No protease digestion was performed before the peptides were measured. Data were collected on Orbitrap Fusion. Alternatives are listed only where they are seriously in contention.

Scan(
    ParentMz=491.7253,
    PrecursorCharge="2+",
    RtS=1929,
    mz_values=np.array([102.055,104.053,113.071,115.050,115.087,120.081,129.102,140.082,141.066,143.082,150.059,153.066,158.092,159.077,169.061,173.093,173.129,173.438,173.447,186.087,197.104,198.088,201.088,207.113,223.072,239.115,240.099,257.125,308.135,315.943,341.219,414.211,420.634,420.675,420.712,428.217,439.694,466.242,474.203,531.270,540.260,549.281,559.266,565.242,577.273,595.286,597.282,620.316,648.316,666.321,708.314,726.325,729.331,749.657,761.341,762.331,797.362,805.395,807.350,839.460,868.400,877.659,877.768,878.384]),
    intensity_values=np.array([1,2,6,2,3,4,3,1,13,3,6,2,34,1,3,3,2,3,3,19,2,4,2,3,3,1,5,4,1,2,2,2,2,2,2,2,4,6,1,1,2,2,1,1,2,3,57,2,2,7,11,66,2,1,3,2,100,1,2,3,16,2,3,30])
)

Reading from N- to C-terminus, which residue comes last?
Methionine [M].

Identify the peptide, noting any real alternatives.
NAAEGRSFM - firm

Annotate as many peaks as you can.
m/z 150.059: y1
m/z 540.260: y4
m/z 597.282: y5
m/z 726.325: y6
m/z 797.362: y7
m/z 868.400: y8
m/z 186.087: b2
m/z 257.125: b3
m/z 708.314: y6-H2O
m/z 169.061: b2-NH3
m/z 239.115: b3-H2O
m/z 240.099: b3-NH3
m/z 158.092: a2
m/z 115.087: int. AA-CO
m/z 143.082: int. AA
m/z 173.093: int. AE-CO
m/z 201.088: int. AE
m/z 414.211: int. AEGR
m/z 102.055: E immonium
m/z 104.053: M immonium
m/z 120.081: F immonium